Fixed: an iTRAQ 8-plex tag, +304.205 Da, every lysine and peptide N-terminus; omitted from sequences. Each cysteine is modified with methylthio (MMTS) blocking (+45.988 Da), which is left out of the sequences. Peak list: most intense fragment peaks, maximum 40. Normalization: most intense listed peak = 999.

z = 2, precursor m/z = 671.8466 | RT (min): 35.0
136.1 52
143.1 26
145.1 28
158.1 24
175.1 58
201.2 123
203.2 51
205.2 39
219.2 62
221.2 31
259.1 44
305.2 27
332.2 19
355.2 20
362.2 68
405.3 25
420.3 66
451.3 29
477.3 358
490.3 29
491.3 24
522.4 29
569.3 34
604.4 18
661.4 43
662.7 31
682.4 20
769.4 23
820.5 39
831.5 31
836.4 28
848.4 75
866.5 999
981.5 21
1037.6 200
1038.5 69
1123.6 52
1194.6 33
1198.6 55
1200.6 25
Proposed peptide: GDPSLGYSSR
Assignment confidence: near certain, 99%
Mods: only the fixed ones
Molecular formula: C50[13C]7H91N16[15N]O20
Theoretical neutral mass: 1341.6831 Da
Precursor mass error: -3.3 ppm
Share of listed intensity explained: 60%
Bonds covered: 7 of 9
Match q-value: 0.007
Order not shown by the fragments: Y7-S9
Assignments: 175.1 [y1] | 569.3 [y5] | 682.4 [y6] | 769.4 [y7] | 866.5 [y8] | 981.5 [y9] | 362.2 [b1] | 477.3 [b2] | 661.4 [b4] | 831.5 [b6] | 158.1 [y1-NH3] | 332.2 [y3-NH3] | 848.4 [y8-H2O] | 136.1 [immonium Y]

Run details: Material from Vitis vinifera was analysed. Experimental condition: strain: 41B embryogenic cell line; material: nuclei of embryogenic suspension cells; medium: half-strength MS medium with glycerol, maltose and naphthoxyacetic acid; extract: NaCl fraction (nucleosolic proteins); itraq mix: wild type (4 channels) and VvMSA-RNAi (4 channels). Enzymatic digestion was performed using trypsin. The mass spectrometer was LTQ Orbitrap Velos. Fragment tolerance: 0.5 m/z.